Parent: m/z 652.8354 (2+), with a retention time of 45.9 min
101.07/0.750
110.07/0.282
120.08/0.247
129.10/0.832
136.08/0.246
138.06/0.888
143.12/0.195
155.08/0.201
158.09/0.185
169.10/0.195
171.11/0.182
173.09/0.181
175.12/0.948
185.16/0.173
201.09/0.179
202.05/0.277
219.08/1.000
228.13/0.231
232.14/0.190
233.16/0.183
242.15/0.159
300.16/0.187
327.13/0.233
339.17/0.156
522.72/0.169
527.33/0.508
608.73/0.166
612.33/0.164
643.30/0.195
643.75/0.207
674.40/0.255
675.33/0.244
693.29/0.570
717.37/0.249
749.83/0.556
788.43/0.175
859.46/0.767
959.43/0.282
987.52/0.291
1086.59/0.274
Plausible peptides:
- AM[Oxidation]VQAASEVVAGR, 0.99
Error: +0.6 ppm | Share of listed intensity explained: 39% | From protein: Fumarate hydratase class II (fumC, A1B3A9) | Location: 73-85 | Stretches of unproven order: A1-M2, S7-A11
Peak labels: 175.12 [y1], 232.14 [y2], 717.37 [y7], 788.43 [y8], 859.46 [y9], 987.52 [y10], 1086.59 [y11], 219.08 [b2], 158.09 [y1-NH3], 155.08 [b2-CH4SO], 228.13 [internal-VAG], 101.07 [imm. Q]

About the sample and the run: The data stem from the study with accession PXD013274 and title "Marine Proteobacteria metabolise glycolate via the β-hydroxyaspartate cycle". Origin (species): Paracoccus denitrificans PD1222. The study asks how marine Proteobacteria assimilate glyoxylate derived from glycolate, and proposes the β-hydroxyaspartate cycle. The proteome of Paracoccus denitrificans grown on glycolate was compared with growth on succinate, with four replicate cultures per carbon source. Recorded for this sample: strain: PD1222; material: cells; time: mid-exponential phase; extract: SDS lysate, tryptic peptides (SP3). The peptides come from proteins digested with trypsin. The instrument was Q Exactive.